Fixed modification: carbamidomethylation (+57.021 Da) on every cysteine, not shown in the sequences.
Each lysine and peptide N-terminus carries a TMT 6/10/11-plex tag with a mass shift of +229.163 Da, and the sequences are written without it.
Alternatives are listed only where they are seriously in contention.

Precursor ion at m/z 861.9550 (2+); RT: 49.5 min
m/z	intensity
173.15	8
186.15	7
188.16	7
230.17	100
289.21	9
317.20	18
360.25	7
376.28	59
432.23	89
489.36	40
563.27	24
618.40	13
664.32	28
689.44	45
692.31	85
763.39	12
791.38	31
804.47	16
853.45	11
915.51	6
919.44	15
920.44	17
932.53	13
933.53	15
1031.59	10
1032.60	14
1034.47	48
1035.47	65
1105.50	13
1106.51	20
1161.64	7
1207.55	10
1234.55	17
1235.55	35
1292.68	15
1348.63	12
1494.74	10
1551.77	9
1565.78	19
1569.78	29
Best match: SDMEVQDAELK [very high]
Elemental formula: C67[13C]8H125N15[15N]2O26S | Mass error: +2.5 ppm | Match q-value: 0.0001 | Protein: Proliferation-associated protein 2G4 (Pa2g4, G3HRK0) | Protein's organism: Cricetulus griseus | Neutral mass: 1721.895 Da | Order not fixed by the main ion series: none
Peak assignments: 230.17 is intact tag, 289.21 is a1, 317.20 is b1, 376.28 is y1, 432.23 is b2, 489.36 is y2, 563.27 is b3, 618.40 is y3, 664.32 is a4, 689.44 is y4, 692.31 is b4, 763.39 is a5, 791.38 is b5, 804.47 is y5, 915.51 is y6-NH3, 919.44 is b6, 920.44 is b6 M+1, 932.53 is y6, 933.53 is y6 M+1, 1031.59 is y7, 1034.47 is b7, 1105.50 is b8, 1234.55 is b9

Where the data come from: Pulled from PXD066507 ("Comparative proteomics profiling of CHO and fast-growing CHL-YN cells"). The sample material stems from Cricetulus griseus. Sample details: tmt channels: CHO-K1-IgG cells, CHL-YN-IgG cells, lung tissue (triplicates); fraction: 24. The enzyme used for digestion was trypsin. Fragmentation: HCD; instrument: Orbitrap Fusion Lumos.